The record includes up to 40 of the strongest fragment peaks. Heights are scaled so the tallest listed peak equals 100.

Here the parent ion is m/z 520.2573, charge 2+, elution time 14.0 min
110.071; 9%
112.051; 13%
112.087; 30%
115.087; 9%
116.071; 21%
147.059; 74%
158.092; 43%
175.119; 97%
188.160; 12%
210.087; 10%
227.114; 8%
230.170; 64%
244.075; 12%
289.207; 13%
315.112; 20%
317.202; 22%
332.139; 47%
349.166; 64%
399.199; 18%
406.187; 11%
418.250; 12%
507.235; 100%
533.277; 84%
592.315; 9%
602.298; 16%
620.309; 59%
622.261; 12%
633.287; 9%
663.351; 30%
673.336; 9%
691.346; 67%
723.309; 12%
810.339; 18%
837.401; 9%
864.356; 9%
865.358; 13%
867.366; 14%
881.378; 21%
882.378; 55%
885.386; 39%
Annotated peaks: y1 (175.12), y2 (349.17), y5 (622.26), y6 (723.31), b1 (317.20), b2 (418.25), b5 (691.35), y1-NH3 (158.09), y2-NH3 (332.14), b5-H2O (673.34), a1 (289.21), a5 (663.35), immonium R-NH3 (112.09), tag ion (230.17)
Likeliest peptide: [+229.1629]-STGTDC[+71.0371]R [60%] / none of these [40%]
Observed mass: 1038.500 Da

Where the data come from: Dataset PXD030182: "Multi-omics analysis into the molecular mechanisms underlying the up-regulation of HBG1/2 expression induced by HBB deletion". Source organism: Homo sapiens. Sample conditions: strain: HUDEP2; material: cells; mixed conditions: wild type and HBB knockout. For digestion, trypsin was used. The instrument in this experiment was LTQ Orbitrap; ions were fragmented by HCD.